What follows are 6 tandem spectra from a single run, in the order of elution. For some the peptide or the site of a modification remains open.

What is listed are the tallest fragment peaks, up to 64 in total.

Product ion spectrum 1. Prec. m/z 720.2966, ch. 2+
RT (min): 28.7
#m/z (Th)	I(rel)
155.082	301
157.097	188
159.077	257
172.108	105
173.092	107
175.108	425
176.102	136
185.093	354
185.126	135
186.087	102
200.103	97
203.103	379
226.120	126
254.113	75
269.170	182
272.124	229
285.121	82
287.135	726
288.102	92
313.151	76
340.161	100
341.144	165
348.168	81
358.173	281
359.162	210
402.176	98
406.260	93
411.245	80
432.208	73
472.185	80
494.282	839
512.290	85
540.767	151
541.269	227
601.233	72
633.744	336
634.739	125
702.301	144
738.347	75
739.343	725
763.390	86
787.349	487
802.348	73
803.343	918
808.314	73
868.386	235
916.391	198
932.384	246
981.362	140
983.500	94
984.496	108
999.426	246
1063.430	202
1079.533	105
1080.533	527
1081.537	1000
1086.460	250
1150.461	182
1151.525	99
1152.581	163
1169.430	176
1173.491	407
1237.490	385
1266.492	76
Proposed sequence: TTSSMEPNEM[Oxidation]MR[Label:13C(6)15N(4)], probability 55%; or TTSSMEPNEMM[Oxidation]R[Label:13C(6)15N(4)], probability 40%
Measured neutral mass: 1438.579 Da
Fragment matches under the best match: 175.108 = a2; 185.093 = b2-18; 185.126 = y1; 203.103 = b2; 272.124 = b3-18; 341.144 = internal EPN; 359.162 = b4-18; 402.176 = y6^2; 472.185 = internal MEPN; 739.343 = y6-64; 803.343 = y6; 868.386 = y7-64; 932.384 = y7; 999.426 = y8-64; 1063.430 = y8; 1086.460 = y9-64; 1150.461 = y9; 1173.491 = y10-64; 1237.490 = y10

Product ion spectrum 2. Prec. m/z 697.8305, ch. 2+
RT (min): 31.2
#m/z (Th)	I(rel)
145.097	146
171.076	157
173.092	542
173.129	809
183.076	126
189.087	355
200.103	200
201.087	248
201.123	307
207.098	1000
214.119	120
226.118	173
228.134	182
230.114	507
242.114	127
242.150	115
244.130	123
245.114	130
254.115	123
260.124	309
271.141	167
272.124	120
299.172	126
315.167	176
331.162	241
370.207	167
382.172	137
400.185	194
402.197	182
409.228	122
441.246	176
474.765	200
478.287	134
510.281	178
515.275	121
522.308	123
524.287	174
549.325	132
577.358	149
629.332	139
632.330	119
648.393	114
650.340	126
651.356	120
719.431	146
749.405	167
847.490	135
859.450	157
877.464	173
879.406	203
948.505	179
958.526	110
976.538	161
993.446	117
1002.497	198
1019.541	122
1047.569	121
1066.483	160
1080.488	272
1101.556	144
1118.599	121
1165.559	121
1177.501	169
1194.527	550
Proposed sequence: TVNSNC[+125.0477]EINNR[+6.0201], probability 85%
Measured neutral mass: 1393.646 Da
Fragment matches: 173.129 = a2; 201.123 = b2; 315.167 = b3; 402.197 = b4; 409.228 = y3; 522.308 = y4; 651.356 = y5; 879.406 = y6; 993.446 = y7; 1080.488 = y8; 1177.501 = y9-17; 1194.527 = y9

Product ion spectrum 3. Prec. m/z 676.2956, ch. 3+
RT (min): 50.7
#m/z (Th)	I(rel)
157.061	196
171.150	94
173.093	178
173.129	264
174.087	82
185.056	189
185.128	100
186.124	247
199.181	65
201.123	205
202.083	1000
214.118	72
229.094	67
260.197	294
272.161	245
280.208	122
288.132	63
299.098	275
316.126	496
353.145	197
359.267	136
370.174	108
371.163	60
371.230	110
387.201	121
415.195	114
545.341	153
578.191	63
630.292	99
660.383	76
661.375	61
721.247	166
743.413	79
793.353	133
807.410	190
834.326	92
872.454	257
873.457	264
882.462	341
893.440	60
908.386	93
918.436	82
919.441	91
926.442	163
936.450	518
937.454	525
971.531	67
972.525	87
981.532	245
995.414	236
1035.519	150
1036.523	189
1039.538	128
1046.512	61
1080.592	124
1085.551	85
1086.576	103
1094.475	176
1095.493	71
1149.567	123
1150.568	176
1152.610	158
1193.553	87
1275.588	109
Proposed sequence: TDM[Oxidation]DNQIVVSDYAQMDR[Label:13C(6)15N(4)], probability 90%
Molecular formula: C75[13C]6H129N19[15N]4O33S2
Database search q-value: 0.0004
Measured neutral mass: 2025.865 Da
Fragment matches: 185.128 = y1; 630.292 = y5; 721.247 = b6; 793.353 = y6; 834.326 = b7; 908.386 = y7; 995.414 = y8; 1094.475 = y9; 1193.553 = y10

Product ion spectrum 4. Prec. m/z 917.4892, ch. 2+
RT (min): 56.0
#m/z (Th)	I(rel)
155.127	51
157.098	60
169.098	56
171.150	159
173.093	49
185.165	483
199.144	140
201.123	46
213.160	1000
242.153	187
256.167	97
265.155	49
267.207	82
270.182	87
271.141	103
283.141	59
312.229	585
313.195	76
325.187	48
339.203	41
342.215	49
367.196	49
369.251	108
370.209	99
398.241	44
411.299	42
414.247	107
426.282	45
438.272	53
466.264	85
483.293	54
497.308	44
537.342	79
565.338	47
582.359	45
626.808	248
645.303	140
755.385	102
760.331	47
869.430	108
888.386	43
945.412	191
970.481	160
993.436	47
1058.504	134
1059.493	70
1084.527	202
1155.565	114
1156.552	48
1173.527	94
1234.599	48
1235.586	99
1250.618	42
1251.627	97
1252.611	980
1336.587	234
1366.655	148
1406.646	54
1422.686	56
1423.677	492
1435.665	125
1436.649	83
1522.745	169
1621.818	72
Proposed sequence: VIVVGNPANTNC[+125.0477]LTASK[+8.0142], probability 90%
Measured neutral mass: 1832.964 Da
Fragment matches: 155.127 = y1; 157.098 = internal VG; 169.098 = internal PA; 171.150 = internal VV-28; 173.093 = internal TA; 185.165 = a2; 199.144 = internal VV; 213.160 = b2; 256.167 = internal VVG; 271.141 = internal VGN; 283.141 = internal NPA; 312.229 = b3; 313.195 = y3; 369.251 = internal IVVG; 370.209 = internal VVGN; 411.299 = b4; 414.247 = y4; 565.338 = b6-17; 582.359 = b6; 626.808 = y11^2; 755.385 = y6; 869.430 = y7; 970.481 = y8; 1084.527 = y9; 1155.565 = y10; 1234.599 = y11-18; 1235.586 = y11-17; 1252.611 = y11; 1366.655 = y12; 1406.646 = y13-17; 1423.677 = y13; 1522.745 = y14; 1621.818 = y15

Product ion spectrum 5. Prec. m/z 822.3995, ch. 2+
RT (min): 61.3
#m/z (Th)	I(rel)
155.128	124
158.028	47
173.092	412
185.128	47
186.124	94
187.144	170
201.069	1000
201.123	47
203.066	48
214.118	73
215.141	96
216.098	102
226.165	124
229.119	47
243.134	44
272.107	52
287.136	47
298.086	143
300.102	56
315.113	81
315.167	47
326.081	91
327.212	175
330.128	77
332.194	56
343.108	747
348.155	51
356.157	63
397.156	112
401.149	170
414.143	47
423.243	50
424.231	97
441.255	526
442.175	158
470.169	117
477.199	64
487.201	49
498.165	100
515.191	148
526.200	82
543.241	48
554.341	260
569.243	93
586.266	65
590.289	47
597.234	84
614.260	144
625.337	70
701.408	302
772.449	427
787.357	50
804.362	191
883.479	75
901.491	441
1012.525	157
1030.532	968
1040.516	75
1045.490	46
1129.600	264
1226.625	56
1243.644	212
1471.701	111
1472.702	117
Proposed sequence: TAC[+125.0477]NVEEAFINTAK[+8.0142], probability 90%
Measured neutral mass: 1642.784 Da
Fragment matches: 155.128 = y1; 173.092 = b2; 186.124 = internal NV-28; 201.123 = internal VE-28; 214.118 = internal NV; 216.098 = internal NT; 226.165 = y2; 229.119 = internal VE; 272.107 = internal AC[+125.0477]-28; 287.136 = internal NTA; 300.102 = internal AC[+125.0477]; 315.113 = internal C[+125.0477]N-28; 327.212 = y3; 330.128 = internal EEA; 343.108 = internal C[+125.0477]N; 348.155 = internal EAF; 401.149 = b3; 414.143 = internal AC[+125.0477]N; 423.243 = y4-18; 424.231 = y4-17; 441.255 = y4; 442.175 = internal C[+125.0477]NV; 477.199 = internal EEAF; 487.201 = a4; 498.165 = b4-17; 515.191 = b4; 554.341 = y5; 586.266 = a5; 597.234 = b5-17; 614.260 = b5; 701.408 = y6; 772.449 = y7; 883.479 = y8-18; 901.491 = y8; 1012.525 = y9-18; 1030.532 = y9; 1129.600 = y10; 1226.625 = y11-17; 1243.644 = y11; 1471.701 = y12; 1472.702 = y12 13C

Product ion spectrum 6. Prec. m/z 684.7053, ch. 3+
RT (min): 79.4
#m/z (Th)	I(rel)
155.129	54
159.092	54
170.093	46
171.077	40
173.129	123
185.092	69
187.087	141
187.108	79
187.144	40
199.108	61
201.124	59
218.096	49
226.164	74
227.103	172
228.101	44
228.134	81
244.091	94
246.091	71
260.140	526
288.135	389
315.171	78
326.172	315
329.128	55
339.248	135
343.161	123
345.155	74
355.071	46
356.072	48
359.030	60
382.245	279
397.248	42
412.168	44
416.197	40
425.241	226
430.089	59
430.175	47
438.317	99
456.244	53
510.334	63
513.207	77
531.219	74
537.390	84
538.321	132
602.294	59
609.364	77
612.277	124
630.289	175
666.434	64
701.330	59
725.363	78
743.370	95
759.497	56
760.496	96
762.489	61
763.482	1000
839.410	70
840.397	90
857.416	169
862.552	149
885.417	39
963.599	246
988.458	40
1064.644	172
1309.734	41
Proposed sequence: TWGADVINMTTVPEVVLAK[Label:13C(6)15N(2)], probability 99%
Molecular formula: C86[13C]6H150N20[15N]2O28S
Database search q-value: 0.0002
Measured neutral mass: 2051.094 Da
Fragment matches: 155.129 = y1; 159.092 = W immonium; 173.129 = internal TV-28; 199.108 = internal PE-28; 201.124 = internal TV; 218.096 = internal NM-28; 226.164 = y2; 227.103 = internal PE; 228.134 = internal IN; 244.091 = internal GAD; 246.091 = internal NM; 260.140 = a2; 288.135 = b2; 326.172 = internal VPE; 339.248 = y3; 343.161 = internal GADV; 345.155 = b3; 382.245 = y7^2; 416.197 = b4; 425.241 = internal VPEV; 430.175 = internal WGAD; 438.317 = y4; 513.207 = b5-18; 531.219 = b5; 537.390 = y5; 538.321 = internal PEVVL; 602.294 = a6; 609.364 = internal PEVVLA; 612.277 = b6-18; 630.289 = b6; 666.434 = y6; 725.363 = b7-18; 743.370 = b7; 763.482 = y7; 839.410 = b8-18; 840.397 = b8-17; 857.416 = b8; 862.552 = y8; 963.599 = y9; 988.458 = b9; 1064.644 = y10; 1309.734 = y12

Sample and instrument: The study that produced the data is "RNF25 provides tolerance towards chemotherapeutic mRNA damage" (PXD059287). Sample organism: Homo sapiens. The sample: strain: HAP1; material: cells; dose: 5 µM; time: 4 hours; extract: diGly (ubiquitin remnant) peptide enrichment. Digestion enzyme: trypsin. The instrument was Q Exactive Plus, and the fragmentation method was HCD.